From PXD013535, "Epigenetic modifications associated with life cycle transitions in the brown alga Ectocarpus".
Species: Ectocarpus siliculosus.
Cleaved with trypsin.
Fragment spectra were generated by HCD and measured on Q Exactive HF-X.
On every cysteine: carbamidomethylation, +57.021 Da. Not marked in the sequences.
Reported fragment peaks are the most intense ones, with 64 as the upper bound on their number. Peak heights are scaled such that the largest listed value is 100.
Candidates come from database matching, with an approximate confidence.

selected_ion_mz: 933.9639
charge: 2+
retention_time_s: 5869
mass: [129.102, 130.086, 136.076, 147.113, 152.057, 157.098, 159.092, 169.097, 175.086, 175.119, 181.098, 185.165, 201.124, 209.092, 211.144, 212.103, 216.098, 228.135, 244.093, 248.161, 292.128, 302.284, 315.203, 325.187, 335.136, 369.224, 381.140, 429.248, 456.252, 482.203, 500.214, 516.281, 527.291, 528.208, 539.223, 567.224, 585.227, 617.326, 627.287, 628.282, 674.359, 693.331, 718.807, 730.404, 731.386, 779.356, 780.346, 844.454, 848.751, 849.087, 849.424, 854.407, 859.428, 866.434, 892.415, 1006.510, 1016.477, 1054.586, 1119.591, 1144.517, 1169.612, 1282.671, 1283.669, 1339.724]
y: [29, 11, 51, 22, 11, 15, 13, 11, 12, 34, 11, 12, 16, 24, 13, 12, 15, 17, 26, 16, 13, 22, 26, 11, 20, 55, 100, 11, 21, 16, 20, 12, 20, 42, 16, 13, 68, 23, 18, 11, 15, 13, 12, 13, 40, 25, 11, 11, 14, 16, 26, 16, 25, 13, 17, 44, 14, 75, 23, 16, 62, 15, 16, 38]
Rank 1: [-17.0265]-QPGDFGLDPLNLTSNPAK
Confidence: 0.99
Modifications: cyclisation to pyroglutamate on the N-terminus | Elemental formula: C83H127N21O28 | Mass error: -1.4 ppm | Share of listed intensity explained: 43%
Assigned peaks:
- y1-H2O, 129.102
- y1-NH3, 130.086
- y1, 147.113
- a2, 181.098
- y2-NH3, 201.124
- b2, 209.092
- y3, 315.203
- int PLN, 325.187
- b4, 381.140
- y4, 429.248
- a5, 500.214
- y5, 516.281
- b5, 528.208
- b6-H2O, 567.224
- b6, 585.227
- y6, 617.326
- y7, 730.404
- y8, 844.454
- y10, 1054.586
- y11, 1169.612
- y13, 1339.724